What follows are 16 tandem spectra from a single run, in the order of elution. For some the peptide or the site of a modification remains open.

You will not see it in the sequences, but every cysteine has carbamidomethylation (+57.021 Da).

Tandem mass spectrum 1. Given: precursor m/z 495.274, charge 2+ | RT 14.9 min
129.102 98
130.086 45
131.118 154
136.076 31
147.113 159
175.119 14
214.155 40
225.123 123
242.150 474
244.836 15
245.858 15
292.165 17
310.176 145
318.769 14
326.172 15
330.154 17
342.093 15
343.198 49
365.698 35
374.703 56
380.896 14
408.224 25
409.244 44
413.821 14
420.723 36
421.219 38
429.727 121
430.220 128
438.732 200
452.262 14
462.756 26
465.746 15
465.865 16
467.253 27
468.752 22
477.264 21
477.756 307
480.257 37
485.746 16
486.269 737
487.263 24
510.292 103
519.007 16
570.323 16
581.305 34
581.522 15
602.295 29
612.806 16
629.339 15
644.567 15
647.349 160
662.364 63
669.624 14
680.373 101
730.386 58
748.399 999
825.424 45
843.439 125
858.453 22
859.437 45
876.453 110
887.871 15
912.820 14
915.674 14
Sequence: LQTHTVYK
How sure: near certain, 99%
Close rivals: nothing close
Marked peaks:
129.102 98 y1-H2O
130.086 45 y1-NH3
131.118 154 none
136.076 31 Y immonium
147.113 159 y1
175.119 14 none
214.155 40 a2
225.123 123 b2-NH3
242.150 474 b2
244.836 15 none
245.858 15 none
292.165 17 y2-H2O
310.176 145 y2
318.769 14 none
326.172 15 b3-NH3
330.154 17 none
342.093 15 none
343.198 49 b3
365.698 35 y6-H2O++
374.703 56 y6++
380.896 14 none
408.224 25 none
409.244 44 y3
413.821 14 none
420.723 36 none
421.219 38 none
429.727 121 y7-H2O++
430.220 128 y7-NH3++
438.732 200 y7++
452.262 14 a4
462.756 26 none
465.746 15 none
465.865 16 none
467.253 27 none
468.752 22 none
477.264 21 none
477.756 307 none
480.257 37 b4
485.746 16 none
486.269 737 prec-H2O++
487.263 24 none
510.292 103 y4
519.007 16 none
570.323 16 none
581.305 34 b5
581.522 15 none
602.295 29 none
612.806 16 none
629.339 15 y5-H2O
644.567 15 none
647.349 160 y5
662.364 63 b6-H2O
669.624 14 none
680.373 101 b6
730.386 58 y6-H2O
748.399 999 y6
825.424 45 b7-H2O
843.439 125 b7
858.453 22 y7-H2O
859.437 45 y7-NH3
876.453 110 y7
887.871 15 none
912.820 14 none
915.674 14 none

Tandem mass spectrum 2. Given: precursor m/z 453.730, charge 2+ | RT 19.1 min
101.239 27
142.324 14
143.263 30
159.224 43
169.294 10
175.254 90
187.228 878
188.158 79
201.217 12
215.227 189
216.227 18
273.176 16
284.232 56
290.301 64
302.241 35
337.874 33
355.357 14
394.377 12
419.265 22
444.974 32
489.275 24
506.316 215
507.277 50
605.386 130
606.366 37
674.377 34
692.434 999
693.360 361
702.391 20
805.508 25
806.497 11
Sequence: TLSVSEDR
How sure: toss-up, 60%
Close rivals: nothing close
Marked peaks: none made

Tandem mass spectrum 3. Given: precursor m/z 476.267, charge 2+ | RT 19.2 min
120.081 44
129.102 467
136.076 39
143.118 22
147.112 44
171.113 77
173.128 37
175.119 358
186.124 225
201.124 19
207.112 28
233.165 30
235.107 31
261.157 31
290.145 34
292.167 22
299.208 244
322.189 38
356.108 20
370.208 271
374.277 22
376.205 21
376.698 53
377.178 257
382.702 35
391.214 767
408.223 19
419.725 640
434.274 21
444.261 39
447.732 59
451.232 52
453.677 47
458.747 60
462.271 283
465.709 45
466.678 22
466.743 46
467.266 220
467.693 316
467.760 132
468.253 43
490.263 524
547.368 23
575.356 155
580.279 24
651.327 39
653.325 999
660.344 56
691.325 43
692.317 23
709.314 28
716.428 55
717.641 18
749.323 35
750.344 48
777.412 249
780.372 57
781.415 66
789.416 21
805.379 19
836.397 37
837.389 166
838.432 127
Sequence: LGKYLSDR
How sure: near certain, 99%
Close rivals: nothing close
Marked peaks:
120.081 44 none
129.102 467 none
136.076 39 Y immonium
143.118 22 a2
147.112 44 none
171.113 77 b2
173.128 37 internal-LS-CO
175.119 358 y1
186.124 225 internal-GK
201.124 19 internal-LS
207.112 28 none
233.165 30 none
235.107 31 none
261.157 31 none
290.145 34 y2
292.167 22 internal-KY
299.208 244 b3
322.189 38 none
356.108 20 none
370.208 271 none
374.277 22 none
376.205 21 none
376.698 53 none
377.178 257 y3
382.702 35 y6-NH3++
391.214 767 y6++
408.223 19 none
419.725 640 y7++
434.274 21 a4
444.261 39 b4-H2O
447.732 59 none
451.232 52 none
453.677 47 none
458.747 60 none
462.271 283 b4
465.709 45 none
466.678 22 none
466.743 46 none
467.266 220 prec-H2O++
467.693 316 none
467.760 132 none
468.253 43 none
490.263 524 y4
547.368 23 none
575.356 155 b5
580.279 24 none
651.327 39 none
653.325 999 y5
660.344 56 none
691.325 43 none
692.317 23 none
709.314 28 none
716.428 55 none
717.641 18 none
749.323 35 none
750.344 48 none
777.412 249 b7
780.372 57 none
781.415 66 y6
789.416 21 none
805.379 19 none
836.397 37 none
837.389 166 none
838.432 127 none

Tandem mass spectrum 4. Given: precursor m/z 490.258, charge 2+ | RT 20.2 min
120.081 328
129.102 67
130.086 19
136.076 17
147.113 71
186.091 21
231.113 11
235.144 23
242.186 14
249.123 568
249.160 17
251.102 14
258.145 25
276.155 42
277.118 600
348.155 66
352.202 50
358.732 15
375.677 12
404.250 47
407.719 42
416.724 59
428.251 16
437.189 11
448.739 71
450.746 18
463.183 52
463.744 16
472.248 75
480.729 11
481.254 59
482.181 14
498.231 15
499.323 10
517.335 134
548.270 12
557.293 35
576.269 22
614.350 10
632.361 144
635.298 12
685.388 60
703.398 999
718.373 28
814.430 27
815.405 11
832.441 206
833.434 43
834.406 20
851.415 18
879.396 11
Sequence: FEADLKEK
How sure: near certain, 99%
Close rivals: nothing close
Marked peaks:
120.081 328 F immonium
129.102 67 y1-H2O
130.086 19 y1-NH3
136.076 17 none
147.113 71 y1
186.091 21 none
231.113 11 none
235.144 23 none
242.186 14 internal-LK
249.123 568 a2
249.160 17 none
251.102 14 none
258.145 25 y2-H2O
276.155 42 y2
277.118 600 b2
348.155 66 b3
352.202 50 y6++
358.732 15 none
375.677 12 none
404.250 47 y3
407.719 42 y7-H2O++
416.724 59 y7++
428.251 16 internal-ADLK
437.189 11 none
448.739 71 none
450.746 18 none
463.183 52 b4
463.744 16 none
472.248 75 none
480.729 11 none
481.254 59 prec-H2O++
482.181 14 none
498.231 15 none
499.323 10 y4-H2O
517.335 134 y4
548.270 12 a5
557.293 35 none
576.269 22 b5
614.350 10 y5-H2O
632.361 144 y5
635.298 12 none
685.388 60 y6-H2O
703.398 999 y6
718.373 28 none
814.430 27 y7-H2O
815.405 11 none
832.441 206 y7
833.434 43 none
834.406 20 none
851.415 18 none
879.396 11 none

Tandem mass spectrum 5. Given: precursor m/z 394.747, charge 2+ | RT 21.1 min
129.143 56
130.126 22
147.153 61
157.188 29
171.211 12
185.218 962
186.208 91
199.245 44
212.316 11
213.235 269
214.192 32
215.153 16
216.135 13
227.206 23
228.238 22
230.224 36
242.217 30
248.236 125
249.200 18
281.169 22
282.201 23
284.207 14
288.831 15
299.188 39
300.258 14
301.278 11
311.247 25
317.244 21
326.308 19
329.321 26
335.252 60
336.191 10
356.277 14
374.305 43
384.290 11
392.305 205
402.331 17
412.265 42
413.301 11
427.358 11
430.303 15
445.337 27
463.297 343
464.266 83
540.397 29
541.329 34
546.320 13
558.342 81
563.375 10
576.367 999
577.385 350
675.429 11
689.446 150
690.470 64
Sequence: VILAGSTK
How sure: toss-up, 60%
Close rivals: nothing close
Marked peaks:
129.143 56 none
130.126 22 none
147.153 61 none
157.188 29 none
171.211 12 none
185.218 962 none
186.208 91 none
199.245 44 none
212.316 11 none
213.235 269 none
214.192 32 none
215.153 16 none
216.135 13 none
227.206 23 none
228.238 22 none
230.224 36 none
242.217 30 none
248.236 125 none
249.200 18 none
281.169 22 none
282.201 23 none
284.207 14 none
288.831 15 none
299.188 39 none
300.258 14 none
301.278 11 none
311.247 25 none
317.244 21 none
326.308 19 none
329.321 26 none
335.252 60 none
336.191 10 none
356.277 14 none
374.305 43 none
384.290 11 none
392.305 205 none
402.331 17 none
412.265 42 none
413.301 11 none
427.358 11 none
430.303 15 none
445.337 27 none
463.297 343 none
464.266 83 none
540.397 29 none
541.329 34 b6
546.320 13 none
558.342 81 none
563.375 10 none
576.367 999 none
577.385 350 none
675.429 11 none
689.446 150 none
690.470 64 none

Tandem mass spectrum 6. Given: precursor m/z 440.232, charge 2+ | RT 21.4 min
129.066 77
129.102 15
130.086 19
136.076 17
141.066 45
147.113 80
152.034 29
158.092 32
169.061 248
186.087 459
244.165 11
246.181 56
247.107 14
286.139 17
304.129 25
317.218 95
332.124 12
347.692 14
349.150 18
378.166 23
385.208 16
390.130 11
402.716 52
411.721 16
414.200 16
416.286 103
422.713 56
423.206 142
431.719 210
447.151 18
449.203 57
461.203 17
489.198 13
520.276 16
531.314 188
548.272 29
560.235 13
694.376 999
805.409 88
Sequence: GQYDVAVK
How sure: near certain, 99%
Close rivals: nothing close
Marked peaks:
129.066 77 none
129.102 15 y1-H2O
130.086 19 y1-NH3
136.076 17 Y immonium
141.066 45 none
147.113 80 y1
152.034 29 none
158.092 32 a2
169.061 248 b2-NH3
186.087 459 b2
244.165 11 none
246.181 56 y2
247.107 14 none
286.139 17 internal-DVA
304.129 25 none
317.218 95 y3
332.124 12 b3-NH3
347.692 14 y6++
349.150 18 b3
378.166 23 internal-YDV
385.208 16 internal-DVAV
390.130 11 none
402.716 52 y7-H2O++
411.721 16 y7++
414.200 16 none
416.286 103 y4
422.713 56 none
423.206 142 none
431.719 210 prec-NH3++
447.151 18 b4-NH3
449.203 57 internal-YDVA
461.203 17 none
489.198 13 none
520.276 16 none
531.314 188 y5
548.272 29 none
560.235 13 none
694.376 999 y6
805.409 88 y7-NH3

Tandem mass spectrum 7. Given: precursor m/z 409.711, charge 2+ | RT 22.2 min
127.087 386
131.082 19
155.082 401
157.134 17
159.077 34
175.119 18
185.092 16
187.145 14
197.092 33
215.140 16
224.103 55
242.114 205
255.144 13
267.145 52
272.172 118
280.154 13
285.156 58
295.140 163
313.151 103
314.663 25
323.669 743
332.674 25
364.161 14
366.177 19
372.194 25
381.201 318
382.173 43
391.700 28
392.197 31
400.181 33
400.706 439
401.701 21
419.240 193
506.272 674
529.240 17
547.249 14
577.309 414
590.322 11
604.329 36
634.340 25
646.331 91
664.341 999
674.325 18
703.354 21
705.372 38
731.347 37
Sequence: GPSASFPR
How sure: near certain, 99%
Close rivals: nothing close
Marked peaks:
127.087 386 a2
131.082 19 internal-SA-CO
155.082 401 b2
157.134 17 none
159.077 34 internal-SA
175.119 18 y1
185.092 16 internal-PS
187.145 14 none
197.092 33 none
215.140 16 none
224.103 55 b3-H2O
242.114 205 b3
255.144 13 y2-NH3
267.145 52 none
272.172 118 y2
280.154 13 y5-H2O++
285.156 58 a4
295.140 163 b4-H2O
313.151 103 b4
314.663 25 none
323.669 743 y6-H2O++
332.674 25 y6++
364.161 14 none
366.177 19 none
372.194 25 y7-H2O++
381.201 318 y7++
382.173 43 b5-H2O
391.700 28 none
392.197 31 none
400.181 33 b5
400.706 439 prec-H2O++
401.701 21 none
419.240 193 y3
506.272 674 y4
529.240 17 b6-H2O
547.249 14 b6
577.309 414 y5
590.322 11 none
604.329 36 none
634.340 25 none
646.331 91 y6-H2O
664.341 999 y6
674.325 18 none
703.354 21 none
705.372 38 none
731.347 37 none

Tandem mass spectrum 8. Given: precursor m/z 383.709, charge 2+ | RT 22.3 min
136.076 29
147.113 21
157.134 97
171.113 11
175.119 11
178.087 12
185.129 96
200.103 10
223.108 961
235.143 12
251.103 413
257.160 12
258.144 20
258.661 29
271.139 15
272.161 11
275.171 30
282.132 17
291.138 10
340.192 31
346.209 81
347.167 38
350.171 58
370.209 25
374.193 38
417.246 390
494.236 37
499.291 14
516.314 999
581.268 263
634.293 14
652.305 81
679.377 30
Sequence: SYVAAQK
How sure: near certain, 99%
Close rivals: nothing close
Marked peaks:
136.076 29 Y immonium
147.113 21 y1
157.134 97 none
171.113 11 internal-VA
175.119 11 none
178.087 12 none
185.129 96 none
200.103 10 internal-AQ
223.108 961 a2
235.143 12 none
251.103 413 b2
257.160 12 y2-H2O
258.144 20 y2-NH3
258.661 29 y5++
271.139 15 internal-AAQ
272.161 11 none
275.171 30 y2
282.132 17 none
291.138 10 none
340.192 31 y6++
346.209 81 y3
347.167 38 none
350.171 58 b3
370.209 25 internal-VAAQ
374.193 38 none
417.246 390 y4
494.236 37 none
499.291 14 y5-NH3
516.314 999 y5
581.268 263 none
634.293 14 none
652.305 81 none
679.377 30 y6

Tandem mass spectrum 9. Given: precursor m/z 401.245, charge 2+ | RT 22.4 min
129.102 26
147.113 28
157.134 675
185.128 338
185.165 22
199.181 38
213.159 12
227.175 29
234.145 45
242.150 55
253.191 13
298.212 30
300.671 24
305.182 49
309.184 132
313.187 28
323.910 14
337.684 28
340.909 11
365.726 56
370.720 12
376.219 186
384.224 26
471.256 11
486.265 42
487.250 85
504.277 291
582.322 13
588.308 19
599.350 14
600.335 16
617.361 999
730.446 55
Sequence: ALLQAASK
How sure: near certain, 99%
Close rivals: nothing close
Marked peaks:
129.102 26 y1-H2O
147.113 28 y1
157.134 675 a2
185.128 338 b2
185.165 22 none
199.181 38 internal-LL-CO
213.159 12 none
227.175 29 internal-LL
234.145 45 y2
242.150 55 internal-LQ
253.191 13 none
298.212 30 b3
300.671 24 y6-NH3++
305.182 49 y3
309.184 132 y6++
313.187 28 internal-LQA
323.910 14 none
337.684 28 none
340.909 11 none
365.726 56 y7++
370.720 12 none
376.219 186 y4
384.224 26 internal-LQAA
471.256 11 none
486.265 42 y5-H2O
487.250 85 y5-NH3
504.277 291 y5
582.322 13 none
588.308 19 none
599.350 14 y6-H2O
600.335 16 y6-NH3
617.361 999 y6
730.446 55 y7

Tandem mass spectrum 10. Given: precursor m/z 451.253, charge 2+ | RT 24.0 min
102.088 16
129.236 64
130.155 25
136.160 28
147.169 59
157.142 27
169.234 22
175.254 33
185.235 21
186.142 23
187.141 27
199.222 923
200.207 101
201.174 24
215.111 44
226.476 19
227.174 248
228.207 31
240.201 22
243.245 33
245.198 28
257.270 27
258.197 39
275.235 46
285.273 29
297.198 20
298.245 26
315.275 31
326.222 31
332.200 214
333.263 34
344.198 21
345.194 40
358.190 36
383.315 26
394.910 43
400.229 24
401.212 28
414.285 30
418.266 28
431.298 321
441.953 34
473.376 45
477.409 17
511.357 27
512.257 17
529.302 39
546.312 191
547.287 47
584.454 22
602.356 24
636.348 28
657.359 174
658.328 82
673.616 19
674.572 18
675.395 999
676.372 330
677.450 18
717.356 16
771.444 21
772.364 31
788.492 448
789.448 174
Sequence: LLEDVGQK
How sure: toss-up, 60%
Close rivals: nothing close
Marked peaks:
102.088 16 none
129.236 64 none
130.155 25 none
136.160 28 none
147.169 59 none
157.142 27 none
169.234 22 none
175.254 33 none
185.235 21 none
186.142 23 none
187.141 27 none
199.222 923 none
200.207 101 none
201.174 24 none
215.111 44 none
226.476 19 none
227.174 248 b2
228.207 31 none
240.201 22 none
243.245 33 none
245.198 28 none
257.270 27 none
258.197 39 none
275.235 46 none
285.273 29 none
297.198 20 none
298.245 26 none
315.275 31 none
326.222 31 none
332.200 214 none
333.263 34 none
344.198 21 none
345.194 40 none
358.190 36 none
383.315 26 none
394.910 43 none
400.229 24 none
401.212 28 none
414.285 30 none
418.266 28 none
431.298 321 none
441.953 34 none
473.376 45 none
477.409 17 none
511.357 27 none
512.257 17 none
529.302 39 none
546.312 191 none
547.287 47 none
584.454 22 none
602.356 24 none
636.348 28 none
657.359 174 none
658.328 82 none
673.616 19 none
674.572 18 none
675.395 999 none
676.372 330 none
677.450 18 none
717.356 16 none
771.444 21 none
772.364 31 none
788.492 448 none
789.448 174 none

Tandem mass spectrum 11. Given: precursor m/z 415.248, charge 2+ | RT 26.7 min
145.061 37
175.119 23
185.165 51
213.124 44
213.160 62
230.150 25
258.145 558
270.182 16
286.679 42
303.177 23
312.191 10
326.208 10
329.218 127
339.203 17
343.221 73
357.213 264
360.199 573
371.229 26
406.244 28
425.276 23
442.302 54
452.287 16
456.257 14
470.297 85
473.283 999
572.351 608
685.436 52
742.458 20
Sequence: SGLVLGQR
How sure: near certain, 99%
Close rivals: nothing close
Marked peaks:
145.061 37 b2
175.119 23 y1
185.165 51 internal-LV-CO
213.124 44 none
213.160 62 internal-LV
230.150 25 a3
258.145 558 b3
270.182 16 internal-GLV
286.679 42 y5++
303.177 23 y2
312.191 10 none
326.208 10 none
329.218 127 a4
339.203 17 b4-H2O
343.221 73 y6++
357.213 264 b4
360.199 573 y3
371.229 26 none
406.244 28 prec-H2O++
425.276 23 none
442.302 54 a5
452.287 16 b5-H2O
456.257 14 y4-NH3
470.297 85 b5
473.283 999 y4
572.351 608 y5
685.436 52 y6
742.458 20 y7

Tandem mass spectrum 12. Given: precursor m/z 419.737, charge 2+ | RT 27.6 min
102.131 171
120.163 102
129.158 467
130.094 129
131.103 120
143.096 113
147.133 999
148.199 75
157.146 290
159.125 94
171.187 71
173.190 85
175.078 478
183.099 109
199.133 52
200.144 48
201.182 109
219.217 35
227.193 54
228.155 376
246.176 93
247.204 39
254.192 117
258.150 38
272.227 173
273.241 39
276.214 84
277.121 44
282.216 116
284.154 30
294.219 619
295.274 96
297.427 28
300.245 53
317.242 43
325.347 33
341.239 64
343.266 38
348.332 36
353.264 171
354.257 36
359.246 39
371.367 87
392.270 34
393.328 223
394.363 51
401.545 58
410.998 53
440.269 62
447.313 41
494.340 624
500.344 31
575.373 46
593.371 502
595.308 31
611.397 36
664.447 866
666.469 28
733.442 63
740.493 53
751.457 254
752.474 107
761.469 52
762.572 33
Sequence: SSAVTVFK
How sure: toss-up, 60%
Close rivals: nothing close
Marked peaks:
102.131 171 none
120.163 102 none
129.158 467 none
130.094 129 none
131.103 120 none
143.096 113 none
147.133 999 none
148.199 75 none
157.146 290 none
159.125 94 none
171.187 71 none
173.190 85 none
175.078 478 none
183.099 109 none
199.133 52 none
200.144 48 none
201.182 109 none
219.217 35 none
227.193 54 none
228.155 376 none
246.176 93 none
247.204 39 none
254.192 117 none
258.150 38 none
272.227 173 none
273.241 39 none
276.214 84 none
277.121 44 none
282.216 116 none
284.154 30 none
294.219 619 none
295.274 96 none
297.427 28 none
300.245 53 none
317.242 43 none
325.347 33 none
341.239 64 none
343.266 38 none
348.332 36 none
353.264 171 none
354.257 36 none
359.246 39 none
371.367 87 none
392.270 34 none
393.328 223 none
394.363 51 none
401.545 58 none
410.998 53 none
440.269 62 none
447.313 41 none
494.340 624 none
500.344 31 none
575.373 46 none
593.371 502 y5
595.308 31 none
611.397 36 none
664.447 866 none
666.469 28 none
733.442 63 none
740.493 53 none
751.457 254 none
752.474 107 none
761.469 52 none
762.572 33 none

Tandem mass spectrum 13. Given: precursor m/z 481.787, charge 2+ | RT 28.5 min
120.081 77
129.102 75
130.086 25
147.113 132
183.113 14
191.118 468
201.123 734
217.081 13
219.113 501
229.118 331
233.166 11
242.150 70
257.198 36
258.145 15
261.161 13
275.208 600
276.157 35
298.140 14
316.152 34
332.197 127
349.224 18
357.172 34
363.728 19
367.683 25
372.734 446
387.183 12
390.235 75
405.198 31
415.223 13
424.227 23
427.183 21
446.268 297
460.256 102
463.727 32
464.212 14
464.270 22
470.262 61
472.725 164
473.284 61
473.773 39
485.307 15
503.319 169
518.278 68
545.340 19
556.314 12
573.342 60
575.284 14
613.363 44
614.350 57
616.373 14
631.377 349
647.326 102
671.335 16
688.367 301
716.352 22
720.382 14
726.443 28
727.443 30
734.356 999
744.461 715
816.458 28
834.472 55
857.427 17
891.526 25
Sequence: AFLQLDKK
How sure: near certain, 99%
Close rivals: nothing close
Marked peaks:
120.081 77 F immonium
129.102 75 y1-H2O
130.086 25 y1-NH3
147.113 132 y1
183.113 14 none
191.118 468 a2
201.123 734 internal-LD-CO
217.081 13 none
219.113 501 b2
229.118 331 internal-LD
233.166 11 internal-FL-CO
242.150 70 internal-LQ
257.198 36 y2-H2O
258.145 15 none
261.161 13 internal-FL
275.208 600 y2
276.157 35 none
298.140 14 none
316.152 34 none
332.197 127 b3
349.224 18 none
357.172 34 none
363.728 19 y6-H2O++
367.683 25 none
372.734 446 y6++
387.183 12 none
390.235 75 y3
405.198 31 none
415.223 13 none
424.227 23 none
427.183 21 none
446.268 297 y7++
460.256 102 b4
463.727 32 none
464.212 14 none
464.270 22 none
470.262 61 internal-LQLD
472.725 164 none
473.284 61 none
473.773 39 none
485.307 15 y4-H2O
503.319 169 y4
518.278 68 none
545.340 19 none
556.314 12 b5-NH3
573.342 60 b5
575.284 14 none
613.363 44 y5-H2O
614.350 57 y5-NH3
616.373 14 none
631.377 349 y5
647.326 102 none
671.335 16 b6-NH3
688.367 301 b6
716.352 22 none
720.382 14 none
726.443 28 none
727.443 30 none
734.356 999 none
744.461 715 y6
816.458 28 b7
834.472 55 none
857.427 17 none
891.526 25 y7

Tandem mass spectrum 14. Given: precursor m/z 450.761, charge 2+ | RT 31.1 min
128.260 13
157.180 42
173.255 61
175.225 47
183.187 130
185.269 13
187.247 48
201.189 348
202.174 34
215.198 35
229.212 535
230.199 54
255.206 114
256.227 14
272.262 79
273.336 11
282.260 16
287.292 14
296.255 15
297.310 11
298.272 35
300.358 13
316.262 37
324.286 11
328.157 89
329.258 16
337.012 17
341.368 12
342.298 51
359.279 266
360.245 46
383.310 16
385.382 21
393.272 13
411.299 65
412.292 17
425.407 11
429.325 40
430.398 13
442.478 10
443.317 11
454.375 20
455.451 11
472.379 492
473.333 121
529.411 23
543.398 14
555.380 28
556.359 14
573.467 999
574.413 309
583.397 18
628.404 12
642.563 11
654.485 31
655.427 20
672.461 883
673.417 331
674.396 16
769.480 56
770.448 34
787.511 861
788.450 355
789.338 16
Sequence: IDVTLSPR
How sure: toss-up, 60%
Close rivals: nothing close
Marked peaks: none made

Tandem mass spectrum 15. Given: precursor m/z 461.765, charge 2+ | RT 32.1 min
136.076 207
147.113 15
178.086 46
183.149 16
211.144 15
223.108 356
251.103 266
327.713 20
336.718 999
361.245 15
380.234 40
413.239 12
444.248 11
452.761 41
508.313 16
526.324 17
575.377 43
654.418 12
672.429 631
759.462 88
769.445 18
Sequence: YSPLTTLK
How sure: near certain, 99%
Close rivals: nothing close
Marked peaks:
136.076 207 Y immonium
147.113 15 y1
178.086 46 none
183.149 16 internal-PL-CO
211.144 15 internal-PL
223.108 356 a2
251.103 266 b2
327.713 20 y6-H2O++
336.718 999 y6++
361.245 15 y3
380.234 40 y7++
413.239 12 internal-PLTT
444.248 11 none
452.761 41 prec-H2O++
508.313 16 none
526.324 17 internal-PLTTL
575.377 43 y5
654.418 12 y6-H2O
672.429 631 y6
759.462 88 y7
769.445 18 none

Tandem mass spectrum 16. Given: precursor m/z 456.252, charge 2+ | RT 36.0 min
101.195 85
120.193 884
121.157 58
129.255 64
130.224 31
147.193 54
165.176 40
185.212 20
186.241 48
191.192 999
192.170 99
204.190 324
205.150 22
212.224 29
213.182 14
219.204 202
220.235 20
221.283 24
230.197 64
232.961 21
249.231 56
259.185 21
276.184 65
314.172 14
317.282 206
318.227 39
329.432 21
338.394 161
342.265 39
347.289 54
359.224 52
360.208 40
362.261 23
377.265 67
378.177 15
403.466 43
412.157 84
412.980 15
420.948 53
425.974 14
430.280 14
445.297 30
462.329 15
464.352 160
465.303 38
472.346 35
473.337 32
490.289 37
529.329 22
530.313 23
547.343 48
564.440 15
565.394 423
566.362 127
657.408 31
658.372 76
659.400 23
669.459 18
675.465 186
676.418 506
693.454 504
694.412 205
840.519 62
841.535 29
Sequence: AFQTFLGK
How sure: toss-up, 60%
Close rivals: nothing close
Marked peaks: none made

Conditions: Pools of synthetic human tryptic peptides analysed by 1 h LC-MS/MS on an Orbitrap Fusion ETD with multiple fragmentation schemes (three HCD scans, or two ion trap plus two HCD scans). The spectra were recorded with HCD fragmentation. Material: synthetic peptides.